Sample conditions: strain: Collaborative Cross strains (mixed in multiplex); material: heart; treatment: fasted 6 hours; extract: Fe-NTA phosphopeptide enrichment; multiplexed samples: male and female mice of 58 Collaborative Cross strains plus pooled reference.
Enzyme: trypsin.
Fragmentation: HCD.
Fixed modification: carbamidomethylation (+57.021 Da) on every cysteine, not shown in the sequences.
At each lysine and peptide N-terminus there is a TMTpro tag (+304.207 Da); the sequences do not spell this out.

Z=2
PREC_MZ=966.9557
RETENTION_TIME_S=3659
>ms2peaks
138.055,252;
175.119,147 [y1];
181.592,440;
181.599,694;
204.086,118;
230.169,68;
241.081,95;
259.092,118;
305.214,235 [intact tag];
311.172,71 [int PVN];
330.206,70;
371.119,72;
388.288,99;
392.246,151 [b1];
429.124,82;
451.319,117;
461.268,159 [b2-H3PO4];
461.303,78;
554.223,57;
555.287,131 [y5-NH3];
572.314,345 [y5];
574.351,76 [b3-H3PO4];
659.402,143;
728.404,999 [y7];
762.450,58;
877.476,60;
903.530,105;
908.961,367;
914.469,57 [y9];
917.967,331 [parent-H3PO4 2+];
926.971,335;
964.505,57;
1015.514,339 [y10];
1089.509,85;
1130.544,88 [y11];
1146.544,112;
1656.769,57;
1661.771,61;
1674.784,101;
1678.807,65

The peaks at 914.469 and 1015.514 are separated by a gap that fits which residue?
Observed difference: 101.045. Matching residue: threonine (T). Residue mass: 101.048.

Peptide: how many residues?
The peptide is 15 residues long.

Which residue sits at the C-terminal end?
Arginine (R).

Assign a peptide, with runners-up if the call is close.
#1 SS[Phospho]LMDTADGVPVNSR | 0.98

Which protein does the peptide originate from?
Disco-interacting protein 2 homolog B (Dip2b, Q3UH60), residues 255 to 269.

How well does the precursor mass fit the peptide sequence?
Compared with the calculated m/z (966.9565), the error amounts to -0.8 ppm.

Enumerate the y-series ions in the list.
y1, y5, y7, y9, y10 and y11.

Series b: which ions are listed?
b1.